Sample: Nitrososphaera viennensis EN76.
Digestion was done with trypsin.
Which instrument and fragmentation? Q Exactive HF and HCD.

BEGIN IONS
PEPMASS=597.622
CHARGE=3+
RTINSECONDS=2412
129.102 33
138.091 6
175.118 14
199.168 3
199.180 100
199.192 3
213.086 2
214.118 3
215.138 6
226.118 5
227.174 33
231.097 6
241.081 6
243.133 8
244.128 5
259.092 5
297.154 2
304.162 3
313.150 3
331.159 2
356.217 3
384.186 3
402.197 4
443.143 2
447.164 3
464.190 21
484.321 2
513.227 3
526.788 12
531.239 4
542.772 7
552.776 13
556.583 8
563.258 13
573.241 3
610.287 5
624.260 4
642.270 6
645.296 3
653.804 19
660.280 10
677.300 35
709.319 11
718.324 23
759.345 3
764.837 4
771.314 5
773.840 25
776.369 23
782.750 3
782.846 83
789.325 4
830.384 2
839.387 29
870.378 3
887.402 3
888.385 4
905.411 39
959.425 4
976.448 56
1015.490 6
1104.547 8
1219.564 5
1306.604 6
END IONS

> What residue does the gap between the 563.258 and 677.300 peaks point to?
That is a gap of 114.042, so it matches asparagine (N) (residue mass 114.043).

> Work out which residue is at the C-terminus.
Arginine [R].

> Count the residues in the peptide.
15 residues.

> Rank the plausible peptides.
#1 LLEESDKAEVNVC[Carbamidomethyl]ER (0.99)

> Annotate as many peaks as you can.
a2+: 199.180
y13++: 782.846
y8+: 976.448
y7+: 905.411
y5+: 677.300
b2+: 227.174
y14++: 839.387
y13-H2O++: 773.840
y6+: 776.369
y12++: 718.324
y3+: 464.190
y11++: 653.804
y1+: 175.118
y4+: 563.258
y9++: 552.776
y12-H2O++: 709.319
y5-NH3+: 660.280
LE internal: 243.133
y9+: 1104.547
y11+: 1306.604
b9+: 1015.490
EE-H2O internal: 241.081
EE-CO internal: 231.097
LE-CO internal: 215.138
EE internal: 259.092
y10+: 1219.564
y10++: 610.287
DK internal: 244.128
y7-NH3+: 888.385
SDKA internal: 402.197
y8-NH3+: 959.425
y3-NH3+: 447.164
SDK-H2O internal: 313.150
y11-NH3++: 645.296
b3+: 356.217
y7-H2O+: 887.402
y6-NH3+: 759.345
VN internal: 214.118
y2+: 304.162
y14-H2O++: 830.384
SDK internal: 331.159

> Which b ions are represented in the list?
b2, b3 and b9.